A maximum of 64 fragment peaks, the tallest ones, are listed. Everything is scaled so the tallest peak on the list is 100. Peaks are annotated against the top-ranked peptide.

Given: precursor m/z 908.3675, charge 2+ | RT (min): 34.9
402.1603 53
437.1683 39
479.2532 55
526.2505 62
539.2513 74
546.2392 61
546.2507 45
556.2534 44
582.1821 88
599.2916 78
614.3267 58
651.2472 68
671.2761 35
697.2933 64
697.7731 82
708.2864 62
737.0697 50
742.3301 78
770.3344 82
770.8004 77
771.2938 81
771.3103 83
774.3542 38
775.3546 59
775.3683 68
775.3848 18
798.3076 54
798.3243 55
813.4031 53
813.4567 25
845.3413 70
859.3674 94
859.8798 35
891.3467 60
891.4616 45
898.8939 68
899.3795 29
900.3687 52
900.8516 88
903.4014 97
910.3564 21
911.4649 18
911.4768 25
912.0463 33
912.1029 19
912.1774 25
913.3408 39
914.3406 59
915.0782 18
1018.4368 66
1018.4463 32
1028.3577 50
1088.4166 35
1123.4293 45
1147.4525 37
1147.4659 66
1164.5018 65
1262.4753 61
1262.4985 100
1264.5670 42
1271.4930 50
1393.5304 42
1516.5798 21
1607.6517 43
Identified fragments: 546.2392 y3, 774.3542 y5, 903.4014 y6, 1018.4368 y7, 1147.4659 y8, 1262.4985 y9, 1393.5304 y10, 770.8004 y11^2, 798.3076 b7, 913.3408 b8, 651.2472 b6-18, 859.3674 precursor-98^2, 899.3795 precursor-18^2
Rank 1: GAFFMDEDEEVY(+79.97)KR
Assignment confidence: 99%
PTMs: phosphorylation on Y12
Error: -1.0 ppm
Bonds covered: 8 of 13
Taxon: Homo sapiens
Measured neutral mass: 1814.720 Da

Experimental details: Sample organism: Homo sapiens. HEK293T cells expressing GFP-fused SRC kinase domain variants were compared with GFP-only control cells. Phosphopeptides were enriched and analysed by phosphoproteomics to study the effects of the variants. Sample details: strain: HEK293T; material: cell lysate; extract: TiO2 phosphopeptide enrichment. Protease for the digest: trypsin.